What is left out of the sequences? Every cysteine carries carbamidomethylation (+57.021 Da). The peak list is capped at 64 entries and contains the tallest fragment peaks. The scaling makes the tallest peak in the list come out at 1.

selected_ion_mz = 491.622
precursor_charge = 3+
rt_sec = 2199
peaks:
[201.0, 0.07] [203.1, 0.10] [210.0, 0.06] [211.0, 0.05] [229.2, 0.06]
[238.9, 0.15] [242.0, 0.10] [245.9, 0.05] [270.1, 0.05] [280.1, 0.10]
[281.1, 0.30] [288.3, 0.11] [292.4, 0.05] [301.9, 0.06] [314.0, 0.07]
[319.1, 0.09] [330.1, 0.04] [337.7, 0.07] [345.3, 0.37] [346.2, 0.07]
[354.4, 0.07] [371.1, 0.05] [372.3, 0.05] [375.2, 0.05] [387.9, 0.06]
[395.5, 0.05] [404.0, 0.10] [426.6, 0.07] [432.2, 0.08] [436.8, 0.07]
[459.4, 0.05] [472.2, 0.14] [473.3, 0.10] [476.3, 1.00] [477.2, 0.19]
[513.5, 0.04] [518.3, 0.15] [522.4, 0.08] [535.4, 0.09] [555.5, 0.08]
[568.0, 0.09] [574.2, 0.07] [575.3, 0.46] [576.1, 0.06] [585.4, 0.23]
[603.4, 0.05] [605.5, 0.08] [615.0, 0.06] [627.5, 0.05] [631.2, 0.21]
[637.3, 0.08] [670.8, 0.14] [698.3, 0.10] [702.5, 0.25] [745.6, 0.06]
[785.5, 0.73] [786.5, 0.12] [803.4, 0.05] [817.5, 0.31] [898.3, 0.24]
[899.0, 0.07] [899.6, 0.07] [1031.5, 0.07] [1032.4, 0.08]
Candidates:
1. SILKIDDIVMAVR	secure, 99%
Mods: none
Formula: C65H117N17O19S
Calculated mass: 1471.8432 Da
Precursor neutral mass: 1471.844 Da
Stretches of unproven order: S1-I2, L3-I5, A11-R13
Peak labels:
  201.0 b2
  238.9 y4^2+
  288.3 y5^2+
  345.3 y3
  476.3 y4
  477.2 y4 M+1
  555.5 b5
  575.3 y5
  785.5 b7
  786.5 b7 M+1
  803.4 y7

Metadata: The sample was taken from Caenorhabditis elegans. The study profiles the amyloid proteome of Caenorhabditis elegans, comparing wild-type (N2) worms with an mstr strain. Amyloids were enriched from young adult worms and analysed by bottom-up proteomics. Sample conditions: strain: N2; genotype: wild type; material: whole worms; time: young adult; extract: amyloid enrichment (water-recovered, NaCl-precipitated insoluble fraction). Digested with trypsin. Which instrument and fragmentation? Orbitrap Fusion Lumos and HCD. Fragments were measured at unit resolution, so match them within 0.5 m/z.